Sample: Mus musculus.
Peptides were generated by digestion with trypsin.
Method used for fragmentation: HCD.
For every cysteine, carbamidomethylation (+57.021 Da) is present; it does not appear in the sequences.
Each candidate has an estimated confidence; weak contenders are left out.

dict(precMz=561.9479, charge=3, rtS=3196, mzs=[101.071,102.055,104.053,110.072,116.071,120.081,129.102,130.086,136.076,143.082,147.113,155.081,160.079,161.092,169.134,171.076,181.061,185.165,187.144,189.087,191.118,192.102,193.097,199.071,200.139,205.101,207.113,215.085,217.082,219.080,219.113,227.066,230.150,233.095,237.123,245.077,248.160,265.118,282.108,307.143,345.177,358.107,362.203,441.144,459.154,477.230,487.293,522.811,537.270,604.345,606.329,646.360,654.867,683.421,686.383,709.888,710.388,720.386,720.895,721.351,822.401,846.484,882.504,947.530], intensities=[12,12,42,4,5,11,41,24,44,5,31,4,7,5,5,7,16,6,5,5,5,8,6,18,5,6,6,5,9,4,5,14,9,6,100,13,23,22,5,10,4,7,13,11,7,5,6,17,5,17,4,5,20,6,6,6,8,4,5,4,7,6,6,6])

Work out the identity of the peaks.
102.06,a1
104.05,immonium M
116.07,y2-NH3^2
129.10,y1-H2O
130.09,y1-NH3
136.08,immonium Y
147.11,y1
205.10,int. MT-CO
215.09,int. MT-H2O
217.08,a2
227.07,b2-H2O
230.15,y2-H2O
233.10,int. MT
237.12,int. TY-CO
245.08,b2
248.16,y2
265.12,int. TY
345.18,y3-NH3
358.11,b3-H2O
362.20,y3
459.15,b4-H2O
477.23,y4
487.29,y8^2
522.81,y9^2
604.35,y10^2
646.36,y11-NH3^2
654.87,y11^2
720.39,y12^2

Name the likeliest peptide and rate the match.
EDMTYAVRKLDNTK
Match confidence: 90%

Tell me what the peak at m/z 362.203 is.
The peak at m/z 362.203 is y3: the last 3 residues (NTK), charge 1+.

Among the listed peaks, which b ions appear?
b2.